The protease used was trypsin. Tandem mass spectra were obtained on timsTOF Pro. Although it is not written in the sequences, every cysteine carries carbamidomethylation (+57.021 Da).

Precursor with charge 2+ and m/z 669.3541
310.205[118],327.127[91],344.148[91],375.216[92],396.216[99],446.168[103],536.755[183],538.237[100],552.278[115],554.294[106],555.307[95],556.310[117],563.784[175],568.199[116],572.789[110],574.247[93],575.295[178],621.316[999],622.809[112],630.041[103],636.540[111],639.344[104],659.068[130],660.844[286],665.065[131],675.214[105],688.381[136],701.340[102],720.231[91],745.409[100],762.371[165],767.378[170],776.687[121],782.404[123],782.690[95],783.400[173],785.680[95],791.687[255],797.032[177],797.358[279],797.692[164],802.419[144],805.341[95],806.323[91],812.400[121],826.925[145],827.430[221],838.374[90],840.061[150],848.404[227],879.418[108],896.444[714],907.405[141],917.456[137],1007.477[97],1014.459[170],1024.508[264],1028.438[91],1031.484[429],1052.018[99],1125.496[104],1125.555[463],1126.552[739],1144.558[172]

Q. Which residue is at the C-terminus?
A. R, that is, arginine.

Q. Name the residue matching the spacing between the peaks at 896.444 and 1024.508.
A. A difference of 128.064 is observed; it matches glutamine (Q), residue mass 128.059.

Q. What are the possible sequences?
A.
1) VITQNIDELHR [0.99]

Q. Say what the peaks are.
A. 896.444 -> y7, 1125.555 -> y9, 660.844 -> prec-NH3²⁺, 1024.508 -> y8, 767.378 -> b7-NH3, 782.404 -> y6, 556.310 -> b5, 879.418 -> y7-NH3, 554.294 -> y4, 1007.477 -> y8-NH3